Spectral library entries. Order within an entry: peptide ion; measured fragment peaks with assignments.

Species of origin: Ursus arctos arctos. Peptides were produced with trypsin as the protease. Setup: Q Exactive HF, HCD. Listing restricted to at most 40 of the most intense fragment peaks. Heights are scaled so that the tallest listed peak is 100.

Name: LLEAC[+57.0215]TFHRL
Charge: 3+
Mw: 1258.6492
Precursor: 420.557
MZ: [1033.491, 904.446, 833.409, 791.361, 720.326, 673.378, 572.331, 560.294, 517.248, 508.243, 459.246, 452.727, 451.701, 425.262, 417.208, 408.696, 408.245, 360.666, 353.145, 343.107, 335.135, 312.178, 288.203, 243.134, 232.075, 227.175, 215.139, 201.087, 199.180, 183.076, 175.119, 173.092, 171.076, 155.081, 133.043, 120.081, 110.072, 102.055, 89.071, 87.100]
intensity: [11, 52, 53, 7, 8, 85, 67, 12, 15, 33, 9, 22, 15, 64, 27, 9, 7, 7, 12, 18, 10, 10, 39, 36, 9, 19, 42, 9, 100, 18, 9, 28, 8, 17, 52, 10, 11, 17, 9, 9]
ion: ["y(8)", "y(7)", "y(6)", null, null, "y(5)", "y(4)", null, "y(8)^2", "y(8)-H2O^2", null, "y(7)^2", null, "y(3)", "y(6)^2", "y(6)-NH3^2", null, null, null, null, null, null, "y(2)", "internal-LE", "internal-AC[+57.0215]", "b(2)", "internal-LE-CO", "internal-EA", "a(2)", "internal-EA-H2O", null, "internal-EA-CO", null, null, "immonium C(cam)", "immonium F", "immonium H", "immonium E", null, null]
Match confidence: 99%